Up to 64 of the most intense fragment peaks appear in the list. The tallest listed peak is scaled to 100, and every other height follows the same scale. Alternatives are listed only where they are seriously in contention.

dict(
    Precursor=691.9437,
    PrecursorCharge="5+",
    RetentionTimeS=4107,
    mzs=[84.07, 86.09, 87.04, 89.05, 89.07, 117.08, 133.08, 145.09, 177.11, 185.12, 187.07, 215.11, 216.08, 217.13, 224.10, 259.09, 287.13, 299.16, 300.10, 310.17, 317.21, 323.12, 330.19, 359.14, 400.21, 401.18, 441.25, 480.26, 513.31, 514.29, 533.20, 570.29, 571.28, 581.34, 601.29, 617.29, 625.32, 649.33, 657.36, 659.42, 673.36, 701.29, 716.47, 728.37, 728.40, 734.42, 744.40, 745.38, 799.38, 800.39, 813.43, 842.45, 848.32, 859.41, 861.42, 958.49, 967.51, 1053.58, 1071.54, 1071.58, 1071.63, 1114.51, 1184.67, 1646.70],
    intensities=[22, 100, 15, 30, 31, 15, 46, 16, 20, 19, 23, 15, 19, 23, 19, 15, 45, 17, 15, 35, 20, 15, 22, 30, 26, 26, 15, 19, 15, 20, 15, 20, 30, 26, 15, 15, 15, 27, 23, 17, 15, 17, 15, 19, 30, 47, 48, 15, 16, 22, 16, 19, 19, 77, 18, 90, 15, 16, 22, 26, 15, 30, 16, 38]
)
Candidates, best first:
  EGMSQSNNPSKEELDLIITNALIVDYTGIYK: 0.90
Calculated mass: 3454.7178 Da | Matched intensity: 34% | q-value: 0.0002 | From protein: Urease subunit beta (ureB, P69996)
Ion assignments:
- 86.09: immonium L/I
- 187.07: b(2)
- 300.10: b(3)-H2O
- 310.17: y(2)
- 533.20: b(5)
- 581.34: y(5)
- 701.29: b(13)-NH3++
- 744.40: y(6)
- 848.32: b(8)
- 859.41: y(7)
- 958.49: y(8)
- 1071.58: y(9)
- 1184.67: y(10)
- 1646.70: b(15)

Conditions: The enzyme used for digestion was trypsin.